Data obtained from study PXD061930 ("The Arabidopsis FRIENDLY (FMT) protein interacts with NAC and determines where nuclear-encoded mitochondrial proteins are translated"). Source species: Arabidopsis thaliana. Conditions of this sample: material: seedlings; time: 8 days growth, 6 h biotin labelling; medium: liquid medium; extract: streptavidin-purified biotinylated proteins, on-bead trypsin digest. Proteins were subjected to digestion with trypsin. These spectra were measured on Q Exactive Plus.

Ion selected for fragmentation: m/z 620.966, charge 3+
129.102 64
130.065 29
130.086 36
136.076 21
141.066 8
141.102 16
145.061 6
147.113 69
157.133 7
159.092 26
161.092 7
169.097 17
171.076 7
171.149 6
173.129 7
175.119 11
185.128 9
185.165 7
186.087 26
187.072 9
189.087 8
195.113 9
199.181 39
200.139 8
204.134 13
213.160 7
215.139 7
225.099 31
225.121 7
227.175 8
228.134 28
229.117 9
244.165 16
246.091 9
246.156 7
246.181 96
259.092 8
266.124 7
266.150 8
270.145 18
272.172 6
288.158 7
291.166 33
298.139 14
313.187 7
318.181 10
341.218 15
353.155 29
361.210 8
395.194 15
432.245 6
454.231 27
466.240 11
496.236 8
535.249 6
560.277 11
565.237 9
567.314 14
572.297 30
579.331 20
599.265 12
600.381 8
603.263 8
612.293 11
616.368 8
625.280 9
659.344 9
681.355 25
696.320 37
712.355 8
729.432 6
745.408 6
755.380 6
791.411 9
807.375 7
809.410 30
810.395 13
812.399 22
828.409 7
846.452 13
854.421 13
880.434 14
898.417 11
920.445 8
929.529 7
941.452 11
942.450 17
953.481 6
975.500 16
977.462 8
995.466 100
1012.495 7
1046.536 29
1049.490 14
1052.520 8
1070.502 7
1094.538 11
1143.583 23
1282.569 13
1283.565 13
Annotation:
y1 147.113
y2 204.134
y3 291.166
y4 454.231
y5 567.314
y6 681.355
y7 812.399
y8 941.452
y11 1282.569
b2 227.175
b5 579.331
b7 791.411
b8 920.445
b9 1049.490
y1-18 129.102
y1-17 130.086
b6-17 659.344
a2 199.181
int. SHQ 353.155
int. LSHQ 466.240
imm. Y 136.076
y11 13C 1283.565
Putative peptide: LLSHQPDEEMNLYSGK - 0.99
Calculated mass: 1859.8724 Da; Bond coverage: 11 of 15; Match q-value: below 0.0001; Observed mass: 1859.876 Da; Order not fixed by the main ion series: S3-Q5, P6-D7